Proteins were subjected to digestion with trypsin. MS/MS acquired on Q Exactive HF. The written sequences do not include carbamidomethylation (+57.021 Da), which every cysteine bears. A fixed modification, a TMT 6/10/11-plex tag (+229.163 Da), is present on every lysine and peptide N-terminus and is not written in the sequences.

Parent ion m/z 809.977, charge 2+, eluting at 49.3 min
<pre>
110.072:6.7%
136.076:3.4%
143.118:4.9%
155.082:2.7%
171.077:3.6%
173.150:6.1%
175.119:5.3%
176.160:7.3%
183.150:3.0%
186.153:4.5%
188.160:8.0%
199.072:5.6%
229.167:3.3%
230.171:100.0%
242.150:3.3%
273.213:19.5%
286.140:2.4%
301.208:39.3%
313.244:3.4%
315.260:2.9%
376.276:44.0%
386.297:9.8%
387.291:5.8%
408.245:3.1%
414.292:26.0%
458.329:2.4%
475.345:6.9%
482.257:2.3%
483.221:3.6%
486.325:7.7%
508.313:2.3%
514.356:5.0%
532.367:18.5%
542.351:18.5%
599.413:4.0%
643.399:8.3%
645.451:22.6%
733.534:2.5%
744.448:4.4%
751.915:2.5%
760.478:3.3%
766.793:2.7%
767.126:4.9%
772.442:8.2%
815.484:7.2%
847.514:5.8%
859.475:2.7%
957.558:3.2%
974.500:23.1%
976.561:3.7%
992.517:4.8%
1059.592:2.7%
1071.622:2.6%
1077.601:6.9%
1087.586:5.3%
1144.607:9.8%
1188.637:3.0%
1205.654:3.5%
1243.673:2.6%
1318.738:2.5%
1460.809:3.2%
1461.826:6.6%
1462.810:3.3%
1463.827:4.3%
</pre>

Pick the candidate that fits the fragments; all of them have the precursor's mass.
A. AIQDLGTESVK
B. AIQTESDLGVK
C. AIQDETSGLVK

AIQTESDLGVK, labeled B.

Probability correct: 0.99
Ions assigned:
m/z 230.171: tag ion
m/z 242.150: internal IQ
m/z 273.213: a1
m/z 286.140: internal DLG
m/z 301.208: b1
m/z 376.276: y1
m/z 386.297: a2
m/z 414.292: b2
m/z 475.345: y2
m/z 514.356: a3
m/z 532.367: y3
m/z 542.351: b3
m/z 643.399: b4
m/z 645.451: y4
m/z 744.448: a5
m/z 760.478: y5
m/z 772.442: b5
m/z 847.514: y6
m/z 859.475: b6
m/z 974.500: b7
m/z 976.561: y7
m/z 1059.592: y8-H2O
m/z 1077.601: y8
m/z 1087.586: b8
m/z 1144.607: b9
m/z 1188.637: y9-NH3
m/z 1205.654: y9
m/z 1243.673: b10
m/z 1318.738: y10